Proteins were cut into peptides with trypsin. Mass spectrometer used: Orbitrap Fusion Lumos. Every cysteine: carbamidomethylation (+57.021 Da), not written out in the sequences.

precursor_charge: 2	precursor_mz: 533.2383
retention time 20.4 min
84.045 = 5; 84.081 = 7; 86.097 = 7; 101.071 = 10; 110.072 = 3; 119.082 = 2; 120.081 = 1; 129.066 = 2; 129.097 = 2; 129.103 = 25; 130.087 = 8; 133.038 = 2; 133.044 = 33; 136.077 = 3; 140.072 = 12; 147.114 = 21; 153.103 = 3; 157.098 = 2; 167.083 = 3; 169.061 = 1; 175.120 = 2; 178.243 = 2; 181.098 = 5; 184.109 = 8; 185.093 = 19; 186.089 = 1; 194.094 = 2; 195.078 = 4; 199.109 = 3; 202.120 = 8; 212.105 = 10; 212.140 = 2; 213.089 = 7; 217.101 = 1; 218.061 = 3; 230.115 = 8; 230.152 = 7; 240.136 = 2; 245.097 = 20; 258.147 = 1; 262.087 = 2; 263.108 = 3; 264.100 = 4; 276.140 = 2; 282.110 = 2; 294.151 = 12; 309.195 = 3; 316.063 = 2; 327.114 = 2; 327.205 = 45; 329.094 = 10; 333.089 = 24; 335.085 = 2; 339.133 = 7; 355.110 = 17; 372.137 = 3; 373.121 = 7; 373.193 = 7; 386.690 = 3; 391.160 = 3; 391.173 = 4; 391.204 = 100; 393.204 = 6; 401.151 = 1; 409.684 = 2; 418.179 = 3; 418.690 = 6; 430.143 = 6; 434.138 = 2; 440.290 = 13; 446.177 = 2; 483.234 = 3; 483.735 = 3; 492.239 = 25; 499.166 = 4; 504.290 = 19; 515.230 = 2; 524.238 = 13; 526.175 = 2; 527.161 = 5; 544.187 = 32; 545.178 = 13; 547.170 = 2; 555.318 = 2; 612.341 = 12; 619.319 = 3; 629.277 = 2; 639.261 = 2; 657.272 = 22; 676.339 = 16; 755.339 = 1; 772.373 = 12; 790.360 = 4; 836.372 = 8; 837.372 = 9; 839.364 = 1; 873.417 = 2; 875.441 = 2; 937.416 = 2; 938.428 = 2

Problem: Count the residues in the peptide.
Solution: A total of 9 residues.

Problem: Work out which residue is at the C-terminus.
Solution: Lysine, written K.

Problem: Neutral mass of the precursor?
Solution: Subtract 1.00728 from the m/z and multiply the result by 2: 1064.462 Da.

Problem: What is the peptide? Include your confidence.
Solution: QTCGDIPM(+15.99)K - 0.99

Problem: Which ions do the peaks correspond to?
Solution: 147.114 y1 | 294.151 y2 | 391.204 y3 | 504.290 y4 | 619.319 y5 | 676.339 y6 | 836.372 y7 | 418.690 y7 2+ | 937.416 y8 | 230.115 b2 | 129.103 y1-H2O | 130.087 y1-NH3 | 230.152 y2-CH4SO | 276.140 y2-H2O | 327.205 y3-CH4SO | 373.193 y3-H2O | 440.290 y4-CH4SO | 555.318 y5-CH4SO | 612.341 y6-CH4SO | 772.373 y7-CH4SO | 386.690 y7-CH4SO 2+ | 409.684 y7-H2O 2+ | 873.417 y8-CH4SO | 212.105 b2-H2O | 213.089 b2-NH3 | 372.137 b3-H2O | 373.121 b3-NH3 | 430.143 b4-NH3 | 544.187 b5-H2O | 657.272 b6-H2O | 101.071 a1 | 202.120 a2 | 524.238 precursor-H2O 2+ | 217.101 internal-PM(+15.99)-CO | 218.061 internal-CG | 245.097 internal-PM(+15.99) | 262.087 internal-TC | 333.089 internal-CGD | 434.138 internal-TCGD | 446.177 internal-CGDI | 84.045 imm. Q-NH3 | 84.081 imm. K-NH3 | 86.097 imm. L/I | 133.044 imm. C(cam)